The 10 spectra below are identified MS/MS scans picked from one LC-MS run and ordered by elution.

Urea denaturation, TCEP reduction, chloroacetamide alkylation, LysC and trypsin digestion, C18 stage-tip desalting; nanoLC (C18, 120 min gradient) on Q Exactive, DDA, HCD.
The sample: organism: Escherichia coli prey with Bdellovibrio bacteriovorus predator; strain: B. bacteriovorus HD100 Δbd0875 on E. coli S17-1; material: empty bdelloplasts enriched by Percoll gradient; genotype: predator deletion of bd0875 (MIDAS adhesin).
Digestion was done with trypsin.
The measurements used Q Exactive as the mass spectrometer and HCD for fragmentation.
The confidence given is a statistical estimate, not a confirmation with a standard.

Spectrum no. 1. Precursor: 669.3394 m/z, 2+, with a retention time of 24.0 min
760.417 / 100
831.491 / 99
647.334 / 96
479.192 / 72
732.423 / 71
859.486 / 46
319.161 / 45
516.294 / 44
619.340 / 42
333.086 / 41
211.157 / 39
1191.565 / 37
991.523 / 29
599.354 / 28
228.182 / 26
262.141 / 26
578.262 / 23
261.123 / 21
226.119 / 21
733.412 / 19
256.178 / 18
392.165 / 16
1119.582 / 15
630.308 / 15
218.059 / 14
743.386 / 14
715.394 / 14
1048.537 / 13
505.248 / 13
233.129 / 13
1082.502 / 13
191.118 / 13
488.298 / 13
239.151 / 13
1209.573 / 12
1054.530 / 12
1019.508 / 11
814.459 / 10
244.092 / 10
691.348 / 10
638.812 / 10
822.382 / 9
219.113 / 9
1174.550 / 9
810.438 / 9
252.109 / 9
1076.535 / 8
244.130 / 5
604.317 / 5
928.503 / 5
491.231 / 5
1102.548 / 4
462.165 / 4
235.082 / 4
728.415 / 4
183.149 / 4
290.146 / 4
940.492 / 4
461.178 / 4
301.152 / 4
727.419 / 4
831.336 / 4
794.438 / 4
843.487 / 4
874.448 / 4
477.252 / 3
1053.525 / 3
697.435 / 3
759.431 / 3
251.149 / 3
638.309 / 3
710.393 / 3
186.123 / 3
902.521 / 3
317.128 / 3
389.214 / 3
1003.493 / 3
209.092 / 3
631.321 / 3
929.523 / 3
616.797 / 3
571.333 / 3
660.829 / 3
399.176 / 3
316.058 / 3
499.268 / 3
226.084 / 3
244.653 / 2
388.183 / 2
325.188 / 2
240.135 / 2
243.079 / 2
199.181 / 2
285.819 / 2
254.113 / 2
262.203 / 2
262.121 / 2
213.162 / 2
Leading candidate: RVPYMLVC(+57.02)GDK
Match probability: 0.99
Annotated peaks: [(213.162, "int. LV"), (218.059, "int. C(+57.02)G"), (228.182, "a2"), (233.129, "int. PY-CO"), (239.151, "b2-NH3"), (244.130, "y2-H2O"), (256.178, "b2"), (261.123, "int. PY"), (262.141, "y2"), (301.152, "y3-H2O"), (317.128, "int. VC(+57.02)G"), (319.161, "y3"), (333.086, "int. C(+57.02)GD"), (392.165, "int. PYM"), (461.178, "y4-H2O"), (462.165, "y4-NH3"), (479.192, "y4"), (488.298, "a4"), (491.231, "int. VPYM"), (499.268, "b4-NH3"), (505.248, "int. PYML"), (516.294, "b4"), (578.262, "y5"), (604.317, "int. PYMLV"), (619.340, "a5"), (630.308, "b5-NH3"), (647.334, "b5"), (660.829, "precursor-NH3(2+)"), (691.348, "y6"), (732.423, "a6"), (743.386, "b6-NH3"), (760.417, "b6"), (822.382, "y7"), (831.491, "a7"), (859.486, "b7"), (991.523, "a8"), (1019.508, "b8"), (1048.537, "a9"), (1076.535, "b9"), (1082.502, "y9"), (1174.550, "b10-NH3"), (1191.565, "b10")]

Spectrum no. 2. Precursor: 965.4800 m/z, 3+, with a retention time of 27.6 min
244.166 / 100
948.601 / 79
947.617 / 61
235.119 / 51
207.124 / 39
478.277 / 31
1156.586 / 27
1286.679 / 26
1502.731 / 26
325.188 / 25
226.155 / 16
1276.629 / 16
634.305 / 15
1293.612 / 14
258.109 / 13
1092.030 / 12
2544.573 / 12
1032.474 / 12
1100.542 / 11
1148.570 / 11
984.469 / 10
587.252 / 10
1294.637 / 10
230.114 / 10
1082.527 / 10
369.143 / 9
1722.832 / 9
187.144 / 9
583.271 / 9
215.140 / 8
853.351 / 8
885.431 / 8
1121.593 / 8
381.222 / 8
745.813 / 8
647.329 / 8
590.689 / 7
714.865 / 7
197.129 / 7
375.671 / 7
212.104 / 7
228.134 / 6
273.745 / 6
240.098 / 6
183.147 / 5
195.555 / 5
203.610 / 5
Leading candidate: LTQEQLDNFRQEVHGNGLSSYPHPK
Match probability: 0.90
Annotated peaks: [(187.144, "a2"), (197.129, "b2-H2O"), (215.140, "b2"), (226.155, "y2-H2O"), (244.166, "y2"), (325.188, "b3-H2O"), (381.222, "y3"), (478.277, "y4"), (583.271, "b5-NH3"), (647.329, "y12(2+)"), (1082.527, "y10-NH3"), (1156.586, "y11"), (1276.629, "y22(2+)"), (1293.612, "y12"), (1502.731, "b12")]

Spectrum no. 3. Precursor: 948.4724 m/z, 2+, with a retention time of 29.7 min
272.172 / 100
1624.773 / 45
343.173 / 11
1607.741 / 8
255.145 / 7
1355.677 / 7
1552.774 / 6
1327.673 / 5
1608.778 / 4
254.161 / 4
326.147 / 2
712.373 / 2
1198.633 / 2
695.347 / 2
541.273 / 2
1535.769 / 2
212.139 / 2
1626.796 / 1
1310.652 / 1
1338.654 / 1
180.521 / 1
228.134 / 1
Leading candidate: RADQIQWSAGIEPGDPR
Match probability: 0.90
Annotated peaks: [(254.161, "y2-H2O"), (255.145, "y2-NH3"), (272.172, "y2"), (326.147, "b3-NH3"), (343.173, "b3"), (541.273, "y5"), (695.347, "b6-NH3"), (712.373, "b6"), (1327.673, "a12"), (1338.654, "b12-NH3"), (1355.677, "b12"), (1535.769, "y14-H2O"), (1607.741, "b15-NH3"), (1624.773, "b15")]

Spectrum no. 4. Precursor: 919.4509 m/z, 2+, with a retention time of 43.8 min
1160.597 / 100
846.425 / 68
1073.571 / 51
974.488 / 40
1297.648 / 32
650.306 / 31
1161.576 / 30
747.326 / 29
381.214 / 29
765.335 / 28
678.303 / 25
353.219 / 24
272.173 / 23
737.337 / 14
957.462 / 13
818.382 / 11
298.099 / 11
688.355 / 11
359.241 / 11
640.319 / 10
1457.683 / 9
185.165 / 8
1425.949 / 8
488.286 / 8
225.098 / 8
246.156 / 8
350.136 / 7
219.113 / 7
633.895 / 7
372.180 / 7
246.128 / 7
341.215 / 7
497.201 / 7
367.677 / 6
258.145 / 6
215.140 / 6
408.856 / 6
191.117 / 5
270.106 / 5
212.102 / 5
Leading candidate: (-17.03)-QVGLC(+57.02)HSVQGTAEELAR
Match probability: 0.99
Annotated peaks: [(225.098, "int. HS"), (246.156, "y2"), (298.099, "int. C(+57.02)H"), (353.219, "a4"), (359.241, "y3"), (372.180, "int. EEL"), (381.214, "b4"), (488.286, "y4"), (640.319, "y12-H2O(2+)"), (650.306, "a6"), (678.303, "b6"), (688.355, "y6"), (737.337, "a7"), (747.326, "b7-H2O"), (765.335, "b7"), (846.425, "y8"), (957.462, "y9-NH3"), (974.488, "y9"), (1073.571, "y10"), (1160.597, "y11"), (1297.648, "y12"), (1457.683, "y13")]

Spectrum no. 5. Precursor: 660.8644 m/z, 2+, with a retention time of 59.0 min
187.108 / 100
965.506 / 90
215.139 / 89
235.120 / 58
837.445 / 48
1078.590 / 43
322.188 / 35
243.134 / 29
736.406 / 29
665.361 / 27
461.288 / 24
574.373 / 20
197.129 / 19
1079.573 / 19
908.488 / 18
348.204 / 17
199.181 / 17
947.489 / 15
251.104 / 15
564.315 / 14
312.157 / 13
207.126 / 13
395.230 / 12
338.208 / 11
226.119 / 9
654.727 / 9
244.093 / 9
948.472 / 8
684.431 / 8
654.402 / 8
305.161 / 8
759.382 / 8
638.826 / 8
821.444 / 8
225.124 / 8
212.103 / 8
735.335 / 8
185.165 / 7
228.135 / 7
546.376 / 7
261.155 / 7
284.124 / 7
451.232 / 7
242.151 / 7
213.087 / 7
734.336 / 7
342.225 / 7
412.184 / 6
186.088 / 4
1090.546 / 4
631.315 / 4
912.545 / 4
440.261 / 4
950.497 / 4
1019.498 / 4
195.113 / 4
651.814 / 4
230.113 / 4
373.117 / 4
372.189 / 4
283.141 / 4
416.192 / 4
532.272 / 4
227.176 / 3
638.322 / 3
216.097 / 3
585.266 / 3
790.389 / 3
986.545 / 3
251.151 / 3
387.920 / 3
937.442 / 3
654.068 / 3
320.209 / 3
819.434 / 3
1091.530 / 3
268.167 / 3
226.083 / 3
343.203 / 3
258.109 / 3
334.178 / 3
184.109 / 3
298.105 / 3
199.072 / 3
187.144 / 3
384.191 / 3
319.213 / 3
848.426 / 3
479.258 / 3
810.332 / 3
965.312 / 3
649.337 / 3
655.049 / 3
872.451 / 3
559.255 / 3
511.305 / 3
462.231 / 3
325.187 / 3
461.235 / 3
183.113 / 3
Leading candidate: EILGATATLEFR
Match probability: 0.99
Annotated peaks: [(199.181, "int. IL-CO"), (212.103, "int. GAT-H2O"), (215.139, "a2"), (225.124, "b2-H2O"), (227.176, "int. IL"), (230.113, "int. GAT"), (242.151, "int. LGA"), (243.134, "b2"), (305.161, "y2-NH3"), (322.188, "y2"), (338.208, "b3-H2O"), (395.230, "b4-H2O"), (451.232, "y3"), (564.315, "y4"), (665.361, "y5"), (736.406, "y6"), (819.434, "y7-H2O"), (837.445, "y7"), (908.488, "y8"), (947.489, "y9-H2O"), (948.472, "y9-NH3"), (965.506, "y9"), (1078.590, "y10")]

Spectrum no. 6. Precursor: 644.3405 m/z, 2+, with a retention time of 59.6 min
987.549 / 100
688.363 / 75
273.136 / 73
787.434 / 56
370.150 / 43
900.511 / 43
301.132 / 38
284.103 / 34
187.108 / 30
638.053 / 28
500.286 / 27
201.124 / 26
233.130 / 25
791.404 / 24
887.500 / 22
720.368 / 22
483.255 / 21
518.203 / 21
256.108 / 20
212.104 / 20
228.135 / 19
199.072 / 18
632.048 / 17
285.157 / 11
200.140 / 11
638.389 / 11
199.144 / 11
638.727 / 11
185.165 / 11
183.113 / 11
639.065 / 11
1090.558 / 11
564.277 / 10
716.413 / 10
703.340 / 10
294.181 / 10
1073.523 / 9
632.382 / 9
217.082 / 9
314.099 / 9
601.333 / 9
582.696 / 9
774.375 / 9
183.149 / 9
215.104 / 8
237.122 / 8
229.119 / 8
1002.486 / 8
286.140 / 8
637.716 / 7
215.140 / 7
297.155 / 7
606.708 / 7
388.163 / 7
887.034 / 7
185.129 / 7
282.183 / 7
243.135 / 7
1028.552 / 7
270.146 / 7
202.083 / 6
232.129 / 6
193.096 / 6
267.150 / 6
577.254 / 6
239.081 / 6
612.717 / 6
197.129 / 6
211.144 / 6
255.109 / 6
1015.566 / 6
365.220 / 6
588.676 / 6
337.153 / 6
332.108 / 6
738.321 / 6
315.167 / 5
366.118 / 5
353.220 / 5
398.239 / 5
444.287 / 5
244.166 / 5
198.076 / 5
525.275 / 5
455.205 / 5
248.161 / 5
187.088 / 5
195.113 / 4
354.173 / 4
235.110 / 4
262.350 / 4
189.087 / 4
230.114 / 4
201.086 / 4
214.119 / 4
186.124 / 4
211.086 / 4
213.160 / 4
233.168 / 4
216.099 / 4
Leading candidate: NWSLVSTPLDR
Match probability: 0.99
Annotated peaks: [(273.136, "a2"), (284.103, "b2-NH3"), (286.140, "int. STP"), (301.132, "b2"), (370.150, "b3-H2O"), (388.163, "b3"), (483.255, "y4-NH3"), (500.286, "y4"), (601.333, "y5"), (688.363, "y6"), (787.434, "y7"), (900.511, "y8"), (987.549, "y9")]

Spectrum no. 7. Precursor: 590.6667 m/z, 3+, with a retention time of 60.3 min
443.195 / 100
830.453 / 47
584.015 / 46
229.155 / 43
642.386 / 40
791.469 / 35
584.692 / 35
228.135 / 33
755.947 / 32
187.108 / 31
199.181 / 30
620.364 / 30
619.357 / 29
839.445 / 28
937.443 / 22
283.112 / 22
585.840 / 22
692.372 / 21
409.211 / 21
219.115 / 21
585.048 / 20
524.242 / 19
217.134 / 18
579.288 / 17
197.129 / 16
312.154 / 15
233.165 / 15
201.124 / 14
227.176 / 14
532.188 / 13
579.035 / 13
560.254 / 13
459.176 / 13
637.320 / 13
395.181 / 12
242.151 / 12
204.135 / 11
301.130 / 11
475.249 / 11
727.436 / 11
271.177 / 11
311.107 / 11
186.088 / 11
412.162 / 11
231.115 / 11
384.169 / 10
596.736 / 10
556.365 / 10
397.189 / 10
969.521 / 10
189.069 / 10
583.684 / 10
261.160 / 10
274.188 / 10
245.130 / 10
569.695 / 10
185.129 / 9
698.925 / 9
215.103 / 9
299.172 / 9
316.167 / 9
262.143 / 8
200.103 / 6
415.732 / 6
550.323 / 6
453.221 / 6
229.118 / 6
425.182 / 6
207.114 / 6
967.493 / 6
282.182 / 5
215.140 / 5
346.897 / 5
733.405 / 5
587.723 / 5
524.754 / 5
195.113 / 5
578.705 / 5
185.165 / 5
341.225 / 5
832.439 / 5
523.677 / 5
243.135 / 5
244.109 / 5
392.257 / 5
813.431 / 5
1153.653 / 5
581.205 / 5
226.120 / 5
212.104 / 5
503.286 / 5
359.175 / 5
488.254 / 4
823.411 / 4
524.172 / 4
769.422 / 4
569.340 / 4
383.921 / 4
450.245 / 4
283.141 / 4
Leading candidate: GMAGGLIAIRPPVGSAFR
Match probability: 0.99
Annotated peaks: [(189.069, "b2"), (415.732, "y8(2+)"), (550.323, "y10(2+)"), (585.840, "y11(2+)"), (642.386, "y12(2+)"), (698.925, "y13(2+)"), (727.436, "y14(2+)"), (733.405, "y7"), (755.947, "y15(2+)"), (791.469, "y16(2+)"), (813.431, "y8-NH3"), (830.453, "y8"), (969.521, "y9-NH3"), (1153.653, "y11-NH3")]
Probable co-eluting peptide: DVQFIEQFR/2 at m/z 591.30, with b2 215.103, y3 450.245, y4 579.288, y5 692.372, y6 839.445

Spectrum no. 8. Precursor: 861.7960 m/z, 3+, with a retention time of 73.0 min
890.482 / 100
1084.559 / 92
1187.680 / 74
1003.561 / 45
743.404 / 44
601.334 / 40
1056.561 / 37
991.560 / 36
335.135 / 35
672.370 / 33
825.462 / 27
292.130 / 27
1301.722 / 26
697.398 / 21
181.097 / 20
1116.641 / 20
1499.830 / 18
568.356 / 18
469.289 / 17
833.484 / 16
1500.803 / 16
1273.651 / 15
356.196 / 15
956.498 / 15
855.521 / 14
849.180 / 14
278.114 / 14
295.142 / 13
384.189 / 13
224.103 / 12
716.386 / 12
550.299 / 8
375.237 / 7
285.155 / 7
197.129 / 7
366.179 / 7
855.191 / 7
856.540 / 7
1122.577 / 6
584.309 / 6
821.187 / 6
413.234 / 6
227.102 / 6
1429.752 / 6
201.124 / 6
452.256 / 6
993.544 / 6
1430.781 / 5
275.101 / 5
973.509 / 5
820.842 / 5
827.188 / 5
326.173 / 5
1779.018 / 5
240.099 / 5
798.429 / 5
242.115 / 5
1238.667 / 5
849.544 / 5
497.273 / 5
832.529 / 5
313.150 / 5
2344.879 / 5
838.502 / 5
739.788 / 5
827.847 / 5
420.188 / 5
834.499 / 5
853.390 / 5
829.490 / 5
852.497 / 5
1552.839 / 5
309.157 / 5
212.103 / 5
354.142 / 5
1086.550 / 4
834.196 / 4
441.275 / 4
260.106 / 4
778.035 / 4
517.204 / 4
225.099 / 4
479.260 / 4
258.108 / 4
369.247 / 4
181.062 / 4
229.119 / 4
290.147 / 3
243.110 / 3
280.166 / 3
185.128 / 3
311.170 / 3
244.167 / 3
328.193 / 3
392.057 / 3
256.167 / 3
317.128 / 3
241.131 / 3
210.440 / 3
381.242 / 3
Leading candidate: RQALVEQMQPGSAALIFAAPEVTR
Match probability: 0.99
Annotated peaks: [(185.128, "int. AL"), (201.124, "int. VT"), (224.103, "int. PGS-H2O"), (227.102, "int. PE"), (229.119, "int. VE"), (240.099, "int. EQ-H2O"), (242.115, "int. PGS"), (256.167, "int. AAL"), (258.108, "int. EQ"), (260.106, "int. QM"), (313.150, "int. PGSA"), (326.173, "int. PEV"), (375.237, "y3"), (384.189, "int. PGSAA"), (413.234, "b7(2+)"), (452.256, "b4-NH3"), (469.289, "b4"), (497.273, "int. PGSAAL"), (568.356, "b5"), (584.309, "y5-NH3"), (601.334, "y5"), (672.370, "y6"), (697.398, "b6"), (743.404, "y7"), (825.462, "b7"), (890.482, "y8"), (956.498, "b8"), (1003.561, "y9"), (1056.561, "a9"), (1084.559, "b9"), (1116.641, "y10"), (1187.680, "y11"), (1499.830, "y15")]

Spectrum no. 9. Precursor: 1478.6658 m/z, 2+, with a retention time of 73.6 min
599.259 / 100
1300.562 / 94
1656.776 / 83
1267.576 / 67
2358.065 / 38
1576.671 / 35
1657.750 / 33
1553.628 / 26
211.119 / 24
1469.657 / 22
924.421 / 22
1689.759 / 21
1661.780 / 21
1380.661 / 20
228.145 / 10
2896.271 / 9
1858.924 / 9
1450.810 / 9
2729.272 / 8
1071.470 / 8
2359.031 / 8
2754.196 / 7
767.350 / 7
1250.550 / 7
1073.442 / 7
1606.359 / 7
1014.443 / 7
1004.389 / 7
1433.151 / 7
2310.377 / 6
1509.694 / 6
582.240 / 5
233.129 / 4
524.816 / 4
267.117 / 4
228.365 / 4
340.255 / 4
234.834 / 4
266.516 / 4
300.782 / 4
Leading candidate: ARPYSGYENFDFEIPVGGGVSDC(+57.02)YTR
Match probability: 0.90
Annotated peaks: [(211.119, "b2-NH3"), (228.145, "b2"), (582.240, "y4-NH3"), (599.259, "y4"), (924.421, "b8"), (1014.443, "y9"), (1071.470, "y10"), (1250.550, "y12-NH3"), (1267.576, "y12"), (1300.562, "b11"), (1380.661, "y13"), (1469.657, "precursor-H2O(2+)"), (1509.694, "y14"), (1576.671, "b13"), (1656.776, "y15"), (1689.759, "b14"), (2358.065, "b22")]

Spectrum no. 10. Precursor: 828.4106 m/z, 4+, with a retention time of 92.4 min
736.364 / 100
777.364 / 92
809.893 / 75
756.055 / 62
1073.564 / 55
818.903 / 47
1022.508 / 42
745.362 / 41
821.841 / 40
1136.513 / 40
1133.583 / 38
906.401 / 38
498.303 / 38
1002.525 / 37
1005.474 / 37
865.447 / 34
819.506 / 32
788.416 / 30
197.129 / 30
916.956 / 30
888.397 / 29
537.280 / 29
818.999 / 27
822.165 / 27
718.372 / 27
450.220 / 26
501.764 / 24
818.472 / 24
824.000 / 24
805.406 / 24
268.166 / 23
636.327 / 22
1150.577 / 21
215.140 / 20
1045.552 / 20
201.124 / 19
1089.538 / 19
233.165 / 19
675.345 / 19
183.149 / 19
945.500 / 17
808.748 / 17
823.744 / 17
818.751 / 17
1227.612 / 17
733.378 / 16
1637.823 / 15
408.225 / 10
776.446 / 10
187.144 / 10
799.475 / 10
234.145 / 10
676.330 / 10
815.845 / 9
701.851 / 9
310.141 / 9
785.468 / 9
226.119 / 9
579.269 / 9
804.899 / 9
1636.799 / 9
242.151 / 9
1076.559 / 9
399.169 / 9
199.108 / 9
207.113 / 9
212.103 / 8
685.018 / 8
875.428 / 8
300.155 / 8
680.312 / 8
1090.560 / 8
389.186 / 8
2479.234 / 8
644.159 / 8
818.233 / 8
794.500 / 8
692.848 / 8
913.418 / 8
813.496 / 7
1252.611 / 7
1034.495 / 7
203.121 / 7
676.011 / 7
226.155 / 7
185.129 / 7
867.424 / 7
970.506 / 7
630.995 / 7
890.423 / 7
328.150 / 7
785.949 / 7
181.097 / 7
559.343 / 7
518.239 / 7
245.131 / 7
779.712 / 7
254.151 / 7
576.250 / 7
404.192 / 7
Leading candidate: RLIDYGFHAPTMSFPVAGTLMVEPTESESK
Match probability: 0.99
Annotated peaks: [(181.097, "int. PT-H2O"), (187.144, "int. TL-CO"), (197.129, "int. PV"), (199.108, "int. PT"), (215.140, "int. TL"), (234.145, "y2"), (245.131, "int. LM"), (268.166, "int. PVA"), (310.141, "int. EPT-H2O"), (328.150, "int. EPT"), (389.186, "y7(2+)"), (450.220, "y4"), (498.303, "b4"), (501.764, "b8(2+)"), (537.280, "b9(2+)"), (579.269, "y5"), (636.327, "b11(2+)"), (680.312, "y6"), (692.848, "b12-H2O(2+)"), (701.851, "b12(2+)"), (736.364, "b13-H2O(2+)"), (745.362, "b13(2+)"), (777.364, "y7"), (809.893, "b14-H2O(2+)"), (818.903, "b14(2+)"), (865.447, "b7"), (867.424, "b15(2+)"), (888.397, "y8-H2O"), (906.401, "y8"), (916.956, "b16(2+)"), (1002.525, "b8"), (1005.474, "y9"), (1022.508, "b19-H2O(2+)"), (1045.552, "a9"), (1073.564, "b9"), (1136.513, "y10"), (1636.799, "b14")]